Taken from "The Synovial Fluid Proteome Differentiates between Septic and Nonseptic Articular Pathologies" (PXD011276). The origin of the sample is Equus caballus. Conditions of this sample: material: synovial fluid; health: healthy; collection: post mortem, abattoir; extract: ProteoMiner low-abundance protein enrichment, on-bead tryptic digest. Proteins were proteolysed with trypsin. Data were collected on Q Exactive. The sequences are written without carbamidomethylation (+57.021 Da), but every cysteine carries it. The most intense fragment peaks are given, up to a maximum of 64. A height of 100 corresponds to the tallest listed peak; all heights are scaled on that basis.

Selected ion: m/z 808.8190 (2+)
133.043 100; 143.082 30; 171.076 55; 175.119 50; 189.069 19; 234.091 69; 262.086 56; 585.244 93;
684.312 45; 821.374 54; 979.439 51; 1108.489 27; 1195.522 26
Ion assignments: 133.043: a(1); 175.119: y(1); 234.091: a(2); 262.086: b(2); 585.244: y(4); 684.312: y(5); 821.374: y(6); 979.439: y(8); 1108.489: y(9); 1195.522: y(10)
Rank 1: CTCSESAHVSCYR
Confidence: 0.99
Modified residues: only the fixed ones
Error: +3.5 ppm
Share of listed intensity explained: 85%
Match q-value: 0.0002
From protein: Chordin like 2 (CHRDL2, A0A3Q2I865)
Location: 61-73
Residues whose order the peaks leave open: C1-T2, S6-A7, S10-Y12